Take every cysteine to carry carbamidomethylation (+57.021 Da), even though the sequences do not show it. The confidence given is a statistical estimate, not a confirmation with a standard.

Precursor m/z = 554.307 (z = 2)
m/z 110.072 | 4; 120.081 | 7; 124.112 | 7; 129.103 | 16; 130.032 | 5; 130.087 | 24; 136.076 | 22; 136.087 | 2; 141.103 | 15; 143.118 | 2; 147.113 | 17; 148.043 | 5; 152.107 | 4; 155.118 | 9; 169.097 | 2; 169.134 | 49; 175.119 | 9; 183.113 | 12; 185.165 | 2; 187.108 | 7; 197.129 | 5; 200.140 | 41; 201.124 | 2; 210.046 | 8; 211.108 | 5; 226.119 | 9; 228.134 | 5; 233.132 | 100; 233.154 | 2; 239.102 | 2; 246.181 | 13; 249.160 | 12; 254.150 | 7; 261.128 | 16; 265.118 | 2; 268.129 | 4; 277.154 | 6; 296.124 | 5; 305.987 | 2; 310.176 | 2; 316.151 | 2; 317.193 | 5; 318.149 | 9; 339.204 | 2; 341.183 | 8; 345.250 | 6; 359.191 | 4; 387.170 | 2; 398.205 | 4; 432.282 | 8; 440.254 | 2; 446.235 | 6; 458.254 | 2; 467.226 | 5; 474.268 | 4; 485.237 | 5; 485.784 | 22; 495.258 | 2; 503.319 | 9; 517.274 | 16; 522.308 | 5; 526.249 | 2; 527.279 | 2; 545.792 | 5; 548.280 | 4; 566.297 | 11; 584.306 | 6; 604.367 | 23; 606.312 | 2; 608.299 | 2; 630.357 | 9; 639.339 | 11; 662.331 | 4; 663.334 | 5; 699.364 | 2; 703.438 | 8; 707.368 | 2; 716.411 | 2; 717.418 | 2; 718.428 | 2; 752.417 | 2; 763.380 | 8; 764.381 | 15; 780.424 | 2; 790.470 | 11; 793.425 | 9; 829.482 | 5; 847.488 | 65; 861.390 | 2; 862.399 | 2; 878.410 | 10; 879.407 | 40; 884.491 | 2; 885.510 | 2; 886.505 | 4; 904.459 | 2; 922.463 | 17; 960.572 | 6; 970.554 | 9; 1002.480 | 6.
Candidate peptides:
* M[Oxidation]IGSVTASVVK (0.99)
Modifications: oxidation on M1
Calculated mass: 1106.6005 Da
Matched intensity: 41%
Cleavages seen: 10 of 10
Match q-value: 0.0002
Source protein: Universal stress protein A (UspA) (CD630_08120, Q18A09)
Assigned peaks:
* 233.132 = a2
* 847.488 = y9
* 130.087 = y1-NH3
* 604.367 = y6
* 147.113 = y1
* 261.128 = b2
* 129.103 = y1-H2O
* 246.181 = y2
* 790.470 = y8
* 318.149 = b3
* 503.319 = y5
* 432.282 = y4
* 341.183 = b4-CH4SO
* 703.438 = y7
* 254.150 = b3-CH4SO
* 345.250 = y3
* 960.572 = y10
* 522.308 = precursor-CH4SO 2+
* 829.482 = y9-H2O
* 197.129 = b2-CH4SO
* 545.792 = precursor-NH3 2+
* 359.191 = int. SVTA
* 387.170 = b4-H2O
* 440.254 = b5-CH4SO
* 699.364 = b8-CH4SO

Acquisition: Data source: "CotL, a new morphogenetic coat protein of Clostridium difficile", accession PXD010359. This one is from Clostridioides difficile 630. The sample: strain: 630; material: spores; extract: total spore proteins, urea 8 M. The digest was prepared with trypsin. Instrument: Q Exactive HF (fragmentation by HCD).